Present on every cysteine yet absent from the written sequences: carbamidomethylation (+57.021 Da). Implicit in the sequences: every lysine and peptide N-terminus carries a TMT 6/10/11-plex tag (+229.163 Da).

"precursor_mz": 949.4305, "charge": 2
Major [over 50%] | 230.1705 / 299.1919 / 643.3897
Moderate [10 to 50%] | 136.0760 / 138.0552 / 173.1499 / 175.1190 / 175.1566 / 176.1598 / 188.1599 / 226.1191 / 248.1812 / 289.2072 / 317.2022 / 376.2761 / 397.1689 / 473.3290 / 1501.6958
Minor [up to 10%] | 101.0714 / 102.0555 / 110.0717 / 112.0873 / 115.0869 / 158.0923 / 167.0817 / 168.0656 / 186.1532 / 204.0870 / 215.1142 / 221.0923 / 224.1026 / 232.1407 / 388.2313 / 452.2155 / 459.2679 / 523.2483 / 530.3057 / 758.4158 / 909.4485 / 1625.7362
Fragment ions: 101.0714 (imm Q), 102.0555 (imm E), 112.0873 (imm R-NH3), 158.0923 (y1-NH3), 175.1190 (y1), 215.1142 (y2-NH3), 230.1705 (cleaved tag), 232.1407 (y2), 388.2313 (y4), 397.1689 (b1), 459.2679 (y5), 530.3057 (y6), 643.3897 (y7), 758.4158 (y8), 1501.6958 (y14)
Proposed sequence: S[Phospho]PMQEEEDLAAGVGR
Conf.: near certain, 99%
Elemental formula: C72[13C]4H126N20[15N]O31PS
Theoretical neutral mass: 1896.8491 Da
Explained intensity: 40%
Cleavages seen: 8 of 14
Protein match: Ubiquitin carboxyl-terminal hydrolase BAP1 (BAP1, Q92560)
Residues: 369-383

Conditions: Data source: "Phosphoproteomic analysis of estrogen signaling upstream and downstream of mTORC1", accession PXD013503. The origin of the sample is Homo sapiens. Note that the instrument was Q Exactive.